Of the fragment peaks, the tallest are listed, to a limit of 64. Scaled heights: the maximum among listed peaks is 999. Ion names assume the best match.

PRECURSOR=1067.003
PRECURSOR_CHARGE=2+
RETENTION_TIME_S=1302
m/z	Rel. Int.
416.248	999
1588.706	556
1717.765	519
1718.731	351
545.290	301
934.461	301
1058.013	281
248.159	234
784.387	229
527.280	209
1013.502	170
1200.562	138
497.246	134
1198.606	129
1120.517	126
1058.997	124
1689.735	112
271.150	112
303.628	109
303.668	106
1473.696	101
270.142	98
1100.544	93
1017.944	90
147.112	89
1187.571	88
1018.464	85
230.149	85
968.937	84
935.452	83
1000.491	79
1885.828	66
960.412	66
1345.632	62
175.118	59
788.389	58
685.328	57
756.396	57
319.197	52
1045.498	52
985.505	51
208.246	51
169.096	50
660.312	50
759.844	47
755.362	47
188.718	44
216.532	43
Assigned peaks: 147.112 y1 +K, 248.159 y2 +T, 319.197 y3 +A, 416.248 y4 +P, 545.290 y5 +E, 660.312 y6 +D, 788.389 y7 +Q, 1120.517 y11, 271.150 b2 +RN, 497.246 b4 +PE, 685.328 b6 +TS, 784.387 b7 +V, 1013.502 b9 +TQ, 1100.544 b10 +S, 1187.571 b11 +S, 1345.632 b13 +SA, 1473.696 b14 +Q, 1588.706 b15 +D, 1717.765 b16 +E, 1885.828 b18 +PA, 230.149 y2-H2O, 527.280 y5-H2O, 759.844 y15-NH3^2+, 756.396 a7, 985.505 a9, 1058.013 parent-H2O^2+, 169.096 internal PA, 270.142 internal PAT
Putative peptide: RNPETSVTQSSSAQDEPATK
Probability: 99%
Lower-ranked matches: n/a
Chemical formula: C85H141N27O37
Calculated mass: 2131.9982 Da
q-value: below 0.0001
Protein's organism: Homo sapiens
Precursor neutral mass: 2131.991 Da

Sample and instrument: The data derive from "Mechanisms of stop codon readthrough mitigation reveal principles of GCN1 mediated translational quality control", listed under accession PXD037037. Species in the dataset: Caenorhabditis elegans and Homo sapiens. Enzymatic digestion was performed using trypsin. Data were collected with HCD fragmentation on Q Exactive HF.